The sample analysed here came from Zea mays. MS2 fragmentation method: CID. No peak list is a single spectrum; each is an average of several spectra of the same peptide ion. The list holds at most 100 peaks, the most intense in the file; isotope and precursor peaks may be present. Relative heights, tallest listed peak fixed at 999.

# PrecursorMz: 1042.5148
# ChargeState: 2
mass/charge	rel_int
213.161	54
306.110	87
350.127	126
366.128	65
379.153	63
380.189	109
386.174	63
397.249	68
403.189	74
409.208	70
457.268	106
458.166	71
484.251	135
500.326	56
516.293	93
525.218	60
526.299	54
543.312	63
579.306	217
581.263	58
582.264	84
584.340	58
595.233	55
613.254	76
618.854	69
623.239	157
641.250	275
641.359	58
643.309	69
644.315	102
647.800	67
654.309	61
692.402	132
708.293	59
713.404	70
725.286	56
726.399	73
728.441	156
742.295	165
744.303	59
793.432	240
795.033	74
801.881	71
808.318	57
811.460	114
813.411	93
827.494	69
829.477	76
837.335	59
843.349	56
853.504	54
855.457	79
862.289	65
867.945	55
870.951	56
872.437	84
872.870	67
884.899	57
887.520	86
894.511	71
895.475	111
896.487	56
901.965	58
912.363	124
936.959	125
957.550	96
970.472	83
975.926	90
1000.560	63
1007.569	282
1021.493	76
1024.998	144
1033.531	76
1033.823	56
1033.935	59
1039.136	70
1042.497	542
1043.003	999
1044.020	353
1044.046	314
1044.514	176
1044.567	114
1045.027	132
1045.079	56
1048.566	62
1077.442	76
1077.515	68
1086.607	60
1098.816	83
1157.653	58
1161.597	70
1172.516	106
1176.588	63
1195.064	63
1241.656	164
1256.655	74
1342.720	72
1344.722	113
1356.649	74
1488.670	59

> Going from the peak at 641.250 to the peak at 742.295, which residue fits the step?
The match is threonine (T): gap 101.045, residue mass 101.048.

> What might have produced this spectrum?
FSDGSFTTSFITTIGIDFK
Confidence: secure

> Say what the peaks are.
b3	350.127
y3	409.208
y5	579.306
a6	613.254
b6-H2O	623.239
b6	641.250
y6	692.402
b7	742.295
y7	793.432
b8	843.349
y16 2+	867.945
y8	894.511
b9-H2O	912.363
y9	1007.569
precursor-H2O 2+	1033.531
precursor 2+	1042.497
precursor 2+ isotope	1043.003
b10	1077.442
b11-H2O	1172.516
y11	1241.656
y12	1342.720